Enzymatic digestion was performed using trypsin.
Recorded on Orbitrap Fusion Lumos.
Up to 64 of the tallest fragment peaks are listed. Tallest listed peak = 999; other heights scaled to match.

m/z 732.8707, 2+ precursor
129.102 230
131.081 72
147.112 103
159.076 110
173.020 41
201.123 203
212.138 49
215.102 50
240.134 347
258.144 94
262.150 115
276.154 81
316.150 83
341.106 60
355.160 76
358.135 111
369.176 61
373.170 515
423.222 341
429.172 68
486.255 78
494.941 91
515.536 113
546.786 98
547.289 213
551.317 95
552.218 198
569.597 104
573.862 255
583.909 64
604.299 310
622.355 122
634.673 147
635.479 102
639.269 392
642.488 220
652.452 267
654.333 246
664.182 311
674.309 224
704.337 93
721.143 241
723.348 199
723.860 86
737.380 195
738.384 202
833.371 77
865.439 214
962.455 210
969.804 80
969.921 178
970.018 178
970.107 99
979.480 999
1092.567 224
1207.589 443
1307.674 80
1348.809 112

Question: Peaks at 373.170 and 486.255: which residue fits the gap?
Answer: The gap amounts to 113.085; the matching residue is leucine or isoleucine (L/I) at residue mass 113.084.

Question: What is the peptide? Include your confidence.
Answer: GTVDINQDAKFEK
Reliability: 99%

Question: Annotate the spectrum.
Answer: 129.102 -> y_1-H2O; 131.081 -> a_2; 147.112 -> y_1; 159.076 -> b_2; 201.123 -> int. TV; 215.102 -> int. VD; 240.134 -> b_3-H2O; 258.144 -> b_3; 276.154 -> y_2; 316.150 -> int. TVD; 355.160 -> b_4-H2O; 358.135 -> int. NQD; 373.170 -> b_4; 423.222 -> y_3; 429.172 -> int. NQDA; 486.255 -> b_5; 546.786 -> y_9^2+; 551.317 -> y_4; 604.299 -> y_10^2+; 622.355 -> y_5; 723.860 -> precursor-H2O^2+; 737.380 -> y_6; 865.439 -> y_7; 962.455 -> y_8-NH3; 979.480 -> y_8; 1092.567 -> y_9; 1207.589 -> y_10

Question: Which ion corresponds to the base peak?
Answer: The peak at m/z 979.480 is assigned to y_8, which represents the last 8 residues (NQDAKFEK), charge 1+.

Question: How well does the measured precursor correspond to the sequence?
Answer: The calculated m/z is 732.8701, so the error is +0.8 ppm.